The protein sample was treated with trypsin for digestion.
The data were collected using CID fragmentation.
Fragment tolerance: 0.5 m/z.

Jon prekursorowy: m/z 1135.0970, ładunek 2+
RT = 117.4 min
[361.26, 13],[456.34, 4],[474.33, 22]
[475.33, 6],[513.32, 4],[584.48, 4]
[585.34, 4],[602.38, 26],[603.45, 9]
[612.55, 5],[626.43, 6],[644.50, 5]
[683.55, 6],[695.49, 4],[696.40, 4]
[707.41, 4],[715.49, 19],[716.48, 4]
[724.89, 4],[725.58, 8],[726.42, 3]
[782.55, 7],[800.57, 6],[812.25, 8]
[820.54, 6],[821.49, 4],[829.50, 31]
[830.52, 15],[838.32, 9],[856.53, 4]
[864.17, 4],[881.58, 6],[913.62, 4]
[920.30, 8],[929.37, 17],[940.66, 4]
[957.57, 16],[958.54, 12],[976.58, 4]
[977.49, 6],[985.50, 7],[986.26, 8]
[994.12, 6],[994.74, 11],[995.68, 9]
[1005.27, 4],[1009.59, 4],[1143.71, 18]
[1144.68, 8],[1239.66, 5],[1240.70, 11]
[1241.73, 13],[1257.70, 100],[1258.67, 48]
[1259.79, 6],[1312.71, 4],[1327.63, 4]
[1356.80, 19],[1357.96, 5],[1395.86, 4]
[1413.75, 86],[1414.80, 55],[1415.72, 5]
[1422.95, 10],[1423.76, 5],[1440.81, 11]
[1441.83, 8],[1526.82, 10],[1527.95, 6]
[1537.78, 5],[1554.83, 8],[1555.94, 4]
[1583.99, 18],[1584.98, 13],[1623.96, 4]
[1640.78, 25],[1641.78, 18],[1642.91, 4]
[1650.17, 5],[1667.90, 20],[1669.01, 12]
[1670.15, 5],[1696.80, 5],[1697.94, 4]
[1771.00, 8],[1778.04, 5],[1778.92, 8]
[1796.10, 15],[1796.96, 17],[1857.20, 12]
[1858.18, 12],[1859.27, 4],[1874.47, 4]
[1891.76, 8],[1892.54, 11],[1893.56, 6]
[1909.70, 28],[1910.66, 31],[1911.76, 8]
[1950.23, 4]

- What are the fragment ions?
  361.26 (y(3) +GER), 474.33 (y(4) +I), 602.38 (y(5) +Q), 715.49 (y(6) +L), 829.50 (y(7) +N), 957.57 (y(8) +Q), 1143.71 (y(10) +DA), 1257.70 (y(11) +N), 1356.80 (y(12) +V), 1413.75 (y(13) +G), 707.41 (y(13)(2+)), 1526.82 (y(14) +L), 1583.99 (y(15) +G), 1640.78 (y(16) +G), 929.37 (y(18)(2+) +SE), 985.50 (y(19)(2+) +I), 856.53 (b(9)), 913.62 (b(10) +G), 1241.73 (b(13) +VND), 1312.71 (b(14) +A), 1440.81 (b(15) +Q), 1554.83 (b(16) +N), 1667.90 (b(17) +L), 1796.10 (b(18) +Q), 456.34 (y(4)-18), 584.48 (y(5)-18), 585.34 (y(5)-17), 1239.66 (y(11)-18), 1240.70 (y(11)-17), 1395.86 (y(13)-18), 1623.96 (y(16)-17), 725.58 (b(8)-18), 1537.78 (b(16)-17), 1778.04 (b(18)-18), 1778.92 (b(18)-17), 475.33 (y(4) 13C), 603.45 (y(5) 13C), 716.48 (y(6) 13C), 830.52 (y(7) 13C), 958.54 (y(8) 13C), 1144.68 (y(10) 13C), 1258.67 (y(11) 13C), 1357.96 (y(12) 13C), 1414.80 (y(13) 13C), 1441.83 (b(15) 13C), 1527.95 (y(14) 13C), 1555.94 (b(16) 13C), 1584.98 (y(15) 13C), 1641.78 (y(16) 13C), 1669.01 (b(17) 13C), 1796.96 (b(18) 13C)

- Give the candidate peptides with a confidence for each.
  VISISEGGLGVNDAQNLQIGER [confident]

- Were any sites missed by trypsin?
  No missed cleavages.

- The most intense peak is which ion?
  The ion observed at m/z 1257.70 is y(11). It represents the last 11 residues (NDAQNLQIGER), charge 1+.

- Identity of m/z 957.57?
  Ion: y(8). m/z: 957.57. Corresponds to the last 8 residues (QNLQIGER), charge 1+.

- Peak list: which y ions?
  y3, y4, y5, y6, y7, y8, y10, y11, y12, y13, y14, y15, y16, y18 and y19.